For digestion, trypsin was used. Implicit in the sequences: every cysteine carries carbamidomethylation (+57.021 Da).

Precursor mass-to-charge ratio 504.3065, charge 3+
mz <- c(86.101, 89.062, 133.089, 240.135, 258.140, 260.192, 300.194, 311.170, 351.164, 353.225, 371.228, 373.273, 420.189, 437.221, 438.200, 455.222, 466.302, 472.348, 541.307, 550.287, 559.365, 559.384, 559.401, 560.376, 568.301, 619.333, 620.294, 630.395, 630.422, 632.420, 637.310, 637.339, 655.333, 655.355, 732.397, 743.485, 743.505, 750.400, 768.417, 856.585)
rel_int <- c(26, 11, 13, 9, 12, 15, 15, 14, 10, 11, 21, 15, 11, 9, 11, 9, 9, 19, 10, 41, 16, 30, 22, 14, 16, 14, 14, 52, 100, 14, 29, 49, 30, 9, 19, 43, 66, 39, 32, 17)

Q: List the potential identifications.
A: NPVGSISLLASVLLK
Certainty: 0.99

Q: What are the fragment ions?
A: y2+ at 260.192, b3+ at 311.170, b4-NH3+ at 351.164, internal-LASV at 371.228, y3+ at 373.273, b5-H2O+ at 437.221, b5-NH3+ at 438.200, b5+ at 455.222, y4+ at 472.348, b6-H2O+ at 550.287, y5+ at 559.384, b6+ at 568.301, y6+ at 630.422, b7-H2O+ at 637.339, b7+ at 655.333, y7+ at 743.505, b8-H2O+ at 750.400, b8+ at 768.417, y8+ at 856.585

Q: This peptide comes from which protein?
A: Sensor histidine kinase FlgS (flgS, O25026, Helicobacter pylori), residues 184 to 198.

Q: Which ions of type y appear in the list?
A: y2, y3, y4, y5, y6, y7 and y8.

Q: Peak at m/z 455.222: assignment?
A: m/z 455.222 is b5+: the first 5 residues (NPVGS), charge 1+.

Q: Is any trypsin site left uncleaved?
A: The peptide contains none.